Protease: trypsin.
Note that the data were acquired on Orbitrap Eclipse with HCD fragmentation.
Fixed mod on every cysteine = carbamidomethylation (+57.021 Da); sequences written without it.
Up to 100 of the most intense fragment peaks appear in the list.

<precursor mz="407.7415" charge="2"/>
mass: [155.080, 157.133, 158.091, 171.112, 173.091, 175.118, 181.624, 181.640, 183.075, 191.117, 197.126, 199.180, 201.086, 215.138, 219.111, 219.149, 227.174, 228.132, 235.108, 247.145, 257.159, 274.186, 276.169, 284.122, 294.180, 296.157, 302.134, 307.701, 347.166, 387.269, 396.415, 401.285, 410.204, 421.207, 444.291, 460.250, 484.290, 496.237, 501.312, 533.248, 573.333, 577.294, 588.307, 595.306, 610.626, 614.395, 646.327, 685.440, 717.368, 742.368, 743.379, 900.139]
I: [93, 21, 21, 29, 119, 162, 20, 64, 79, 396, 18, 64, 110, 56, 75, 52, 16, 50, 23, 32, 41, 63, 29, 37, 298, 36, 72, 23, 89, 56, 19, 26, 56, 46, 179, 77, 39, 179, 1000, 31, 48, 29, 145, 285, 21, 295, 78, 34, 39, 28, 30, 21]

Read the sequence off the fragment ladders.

At charge 2+, a precursor m/z of 407.7415 gives a neutral mass of 813.468 Da.

y ladder from the C-terminus, baseline water + proton = 19.018:
y1 175.118: +156.100 = R
y2 274.186: +99.068 = V
y3 387.269: +113.083 = L/I
y4 444.291: +57.022 = G
y5 501.312: +57.021 = G
y6 614.395: +113.083 = L/I
MH+ - last y ion: 200.08 = a gap consistent with A + E

These singly charged ions give only part of the sequence: {200.08}LGGLVR. I and L are not distinguished.

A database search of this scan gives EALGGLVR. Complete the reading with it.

200.08: EA, 200.080 by calculation
Total: 813.471 Da calculated, 813.468 Da from the precursor.

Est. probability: 0.99
Labelled peaks: 175.118 [y1], 274.186 [y2], 387.269 [y3], 444.291 [y4], 501.312 [y5], 614.395 [y6], 307.701 [y6(2+)], 201.086 [b2], 158.091 [y1-17], 257.159 [y2-17], 484.290 [y5-17], 183.075 [b2-18], 296.157 [b3-18], 410.204 [b5-18], 173.091 [a2], 171.112 [int LG], 228.132 [int LGG]